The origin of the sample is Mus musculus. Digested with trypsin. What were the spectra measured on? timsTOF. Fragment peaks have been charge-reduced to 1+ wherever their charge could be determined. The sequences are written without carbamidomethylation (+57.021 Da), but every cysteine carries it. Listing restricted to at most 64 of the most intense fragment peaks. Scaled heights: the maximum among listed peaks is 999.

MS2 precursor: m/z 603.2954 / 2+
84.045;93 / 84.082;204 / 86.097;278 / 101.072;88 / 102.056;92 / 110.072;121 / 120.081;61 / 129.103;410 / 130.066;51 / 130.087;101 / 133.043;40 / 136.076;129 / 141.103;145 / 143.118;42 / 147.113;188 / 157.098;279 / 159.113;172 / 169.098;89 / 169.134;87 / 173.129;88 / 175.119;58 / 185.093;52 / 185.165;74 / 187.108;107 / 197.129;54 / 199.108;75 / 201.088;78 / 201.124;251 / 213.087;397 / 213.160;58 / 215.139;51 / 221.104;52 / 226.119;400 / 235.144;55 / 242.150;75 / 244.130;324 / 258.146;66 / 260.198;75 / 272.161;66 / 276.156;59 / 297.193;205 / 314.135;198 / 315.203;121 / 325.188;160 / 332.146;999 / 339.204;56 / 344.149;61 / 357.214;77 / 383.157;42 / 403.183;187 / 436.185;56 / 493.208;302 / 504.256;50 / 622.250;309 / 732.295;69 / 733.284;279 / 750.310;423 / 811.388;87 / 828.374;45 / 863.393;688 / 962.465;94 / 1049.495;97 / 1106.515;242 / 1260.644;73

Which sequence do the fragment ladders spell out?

Given a precursor m/z of 603.2954 and a charge of 2+, the neutral mass equals 1204.576 Da.

y series, read from the C-terminus, beginning at water plus a proton (19.018):
y1 147.113: +128.095 = K
y2 276.156: +129.043 = E
y3 436.185: +160.029 = C(+57.02)
y4 493.208: +57.023 = G
y5 622.250: +129.042 = E
y6 750.310: +128.060 = Q
y7 863.393: +113.083 = L/I
y8 962.465: +99.072 = V
y9 1049.495: +87.030 = S
y10 1106.515: +57.020 = G
Gap between the last y ion and the whole peptide (MH+): 99.07 = V

Beginning at a proton (1.007), read the b ions from the N-terminus:
b? 157.098: +156.091 = perhaps R, or G + V (order unknown)
b? 244.130: +87.032 = S

Peptide matched to the spectrum: VGSVLQEGCEK, computed mass 1204.576 Da. These steps cannot tell L from I.

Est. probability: 0.99
Explained peaks: 147.113 y1, 276.156 y2, 436.185 y3, 493.208 y4, 622.250 y5, 750.310 y6, 863.393 y7, 962.465 y8, 1049.495 y9, 1106.515 y10, 157.098 b2, 244.130 b3, 130.087 y1-NH3, 258.146 y2-H2O, 732.295 y6-H2O, 733.284 y6-NH3, 226.119 b3-H2O, 325.188 b4-H2O, 129.103 a2, 159.113 int SV-CO, 169.098 int SV-H2O, 185.165 int VL-CO, 187.108 int SV, 213.160 int VL, 242.150 int LQ, 357.214 int GSVL, 84.045 immonium E-H2O, 84.082 immonium K-NH3, 86.097 immonium L/I, 101.072 immonium Q, 102.056 immonium E, 133.043 immonium C(cam)